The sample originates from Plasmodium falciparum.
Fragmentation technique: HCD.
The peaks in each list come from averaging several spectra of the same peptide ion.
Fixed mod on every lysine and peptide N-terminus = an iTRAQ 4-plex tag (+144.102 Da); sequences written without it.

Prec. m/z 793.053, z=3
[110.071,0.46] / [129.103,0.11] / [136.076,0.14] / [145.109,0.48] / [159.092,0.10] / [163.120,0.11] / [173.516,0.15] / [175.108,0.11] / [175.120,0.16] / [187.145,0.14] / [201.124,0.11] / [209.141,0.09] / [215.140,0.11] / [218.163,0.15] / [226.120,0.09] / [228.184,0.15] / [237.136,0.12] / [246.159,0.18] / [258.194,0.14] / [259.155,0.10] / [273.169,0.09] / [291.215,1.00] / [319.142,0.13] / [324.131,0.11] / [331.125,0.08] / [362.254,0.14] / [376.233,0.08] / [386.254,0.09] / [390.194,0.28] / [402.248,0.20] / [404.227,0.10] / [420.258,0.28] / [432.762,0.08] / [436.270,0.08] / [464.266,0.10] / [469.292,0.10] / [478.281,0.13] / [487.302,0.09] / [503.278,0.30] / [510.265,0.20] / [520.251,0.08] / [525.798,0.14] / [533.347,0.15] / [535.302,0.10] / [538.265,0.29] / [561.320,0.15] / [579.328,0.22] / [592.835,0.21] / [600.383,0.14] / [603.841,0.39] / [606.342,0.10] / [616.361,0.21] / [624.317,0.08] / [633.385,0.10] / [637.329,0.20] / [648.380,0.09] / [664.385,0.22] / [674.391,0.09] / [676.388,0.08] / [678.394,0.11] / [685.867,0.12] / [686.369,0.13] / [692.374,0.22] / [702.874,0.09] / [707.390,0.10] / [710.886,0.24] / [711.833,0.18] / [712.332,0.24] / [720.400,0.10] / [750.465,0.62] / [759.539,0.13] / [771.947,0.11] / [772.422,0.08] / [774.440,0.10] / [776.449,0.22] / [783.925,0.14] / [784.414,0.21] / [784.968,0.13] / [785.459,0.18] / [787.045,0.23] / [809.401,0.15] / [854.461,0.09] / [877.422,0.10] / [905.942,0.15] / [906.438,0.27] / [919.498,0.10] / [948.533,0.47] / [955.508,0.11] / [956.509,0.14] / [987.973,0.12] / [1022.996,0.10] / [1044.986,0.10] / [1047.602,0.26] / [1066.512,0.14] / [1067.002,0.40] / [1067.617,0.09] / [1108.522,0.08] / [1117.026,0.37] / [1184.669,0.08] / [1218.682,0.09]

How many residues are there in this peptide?
The peptide has 18 residues.

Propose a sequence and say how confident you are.
TSAYGHFGREGDTFTWEK - near certain, 99%

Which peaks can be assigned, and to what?
imm(H)	110.07
imm(Y)	136.08
intact tag	145.11
imm(W)	159.09
a1	218.16
b1	246.16
y1	291.22
a3	376.23
y2-H2O	402.25
b3	404.23
y2	420.26
y3	606.34
b5	624.32
y4	707.39
b12²⁺	711.83
b12²⁺ isotope	712.33
parent-H2O³⁺	787.05
y5	854.46
y13²⁺	877.42
y14²⁺	905.94
y14²⁺ isotope	906.44
y6	955.51
y16²⁺	1023.00
y17²⁺	1066.51

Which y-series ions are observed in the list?
y1, y2, y3, y4, y5, y6, y13, y14, y16 and y17.

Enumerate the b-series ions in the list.
b1, b3, b5 and b12.

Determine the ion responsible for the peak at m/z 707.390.
The peak at m/z 707.390 belongs to y4, i.e. the last 4 residues (TWEK), charge 1+.